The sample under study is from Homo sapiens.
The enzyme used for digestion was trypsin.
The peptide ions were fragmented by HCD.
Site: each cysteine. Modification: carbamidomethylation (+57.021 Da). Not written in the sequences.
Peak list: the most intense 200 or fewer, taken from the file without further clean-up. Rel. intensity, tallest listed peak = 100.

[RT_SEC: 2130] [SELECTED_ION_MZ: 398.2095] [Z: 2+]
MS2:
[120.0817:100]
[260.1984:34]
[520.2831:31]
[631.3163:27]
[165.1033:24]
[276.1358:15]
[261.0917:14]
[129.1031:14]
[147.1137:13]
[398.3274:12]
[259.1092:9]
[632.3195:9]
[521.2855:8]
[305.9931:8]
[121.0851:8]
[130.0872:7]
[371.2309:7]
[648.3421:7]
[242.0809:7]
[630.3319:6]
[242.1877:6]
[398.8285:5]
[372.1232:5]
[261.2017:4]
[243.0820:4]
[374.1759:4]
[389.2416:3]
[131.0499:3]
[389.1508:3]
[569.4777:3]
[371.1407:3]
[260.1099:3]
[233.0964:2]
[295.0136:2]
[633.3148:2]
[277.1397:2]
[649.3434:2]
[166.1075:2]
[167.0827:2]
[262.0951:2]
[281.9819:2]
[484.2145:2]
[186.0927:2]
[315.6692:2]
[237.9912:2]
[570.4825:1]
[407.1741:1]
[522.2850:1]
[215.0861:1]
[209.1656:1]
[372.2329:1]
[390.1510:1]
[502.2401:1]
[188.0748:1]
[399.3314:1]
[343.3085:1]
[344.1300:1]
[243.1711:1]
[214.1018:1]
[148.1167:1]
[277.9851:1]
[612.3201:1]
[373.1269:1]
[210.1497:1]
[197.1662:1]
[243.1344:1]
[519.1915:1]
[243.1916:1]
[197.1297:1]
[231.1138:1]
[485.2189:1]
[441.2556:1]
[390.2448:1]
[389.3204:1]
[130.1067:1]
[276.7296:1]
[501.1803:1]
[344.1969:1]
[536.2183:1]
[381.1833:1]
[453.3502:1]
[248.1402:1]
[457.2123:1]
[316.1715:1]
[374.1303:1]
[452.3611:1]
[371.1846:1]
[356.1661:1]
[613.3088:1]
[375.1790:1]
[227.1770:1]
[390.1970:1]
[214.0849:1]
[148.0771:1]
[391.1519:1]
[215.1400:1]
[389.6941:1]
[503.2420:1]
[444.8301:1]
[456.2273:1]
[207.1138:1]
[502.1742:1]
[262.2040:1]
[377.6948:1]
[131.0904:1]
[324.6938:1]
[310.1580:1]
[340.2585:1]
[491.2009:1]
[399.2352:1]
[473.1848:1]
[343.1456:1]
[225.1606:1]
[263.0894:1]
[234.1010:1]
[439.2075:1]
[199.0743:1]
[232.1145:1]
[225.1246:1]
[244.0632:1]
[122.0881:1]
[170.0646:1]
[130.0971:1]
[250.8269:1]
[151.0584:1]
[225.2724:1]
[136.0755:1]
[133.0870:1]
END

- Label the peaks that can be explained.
  y(1) +K 147.1137
y(2) +L 260.1984
y(3) +E 389.2416
y(4) +M 520.2831
y(5) +Q 648.3421
b(2) +FQ 276.1358
b(3) +M 407.1741
b(4) +E 536.2183
y(1)-H2O 129.1031
y(1)-NH3 130.0872
y(2)-H2O 242.1877
y(2)-NH3 243.1711
y(3)-H2O 371.2309
y(5)-H2O 630.3319
y(5)-NH3 631.3163
y(5)-H2O²⁺ 315.6692
b(2)-NH3 259.1092
b(4)-NH3 519.1915
a(2) 248.1402
p-NH3²⁺ 389.6941
EL-CO internal 215.1400
EL-H2O internal 225.1246
QM-CO internal 232.1145
ME-CO internal 233.0964
ME-H2O internal 243.0820
EL internal 243.1344
QM internal 260.1099
ME internal 261.0917
MEL-H2O internal 356.1661
QME-H2O internal 371.1407
MEL internal 374.1759
QME internal 389.1508
imm. F 120.0817
imm. F iso1 121.0851
imm. F iso2 122.0881
y(1)-H2O iso1 130.1067
y(1) iso1 148.1167
ME-CO internal iso1 234.1010
y(2) iso1 261.2017
ME internal iso1 262.0951
y(2) iso2 262.2040
b(2) iso1 277.1397
y(5)-H2O²⁺ iso1 316.1715
y(3)-H2O iso1 372.2329
MEL internal iso1 375.1790
y(4) iso1 521.2855
y(4) iso2 522.2850
y(5)-NH3 iso1 632.3195
y(5) iso1 649.3434

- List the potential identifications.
  FQMELK
Certainty: 99%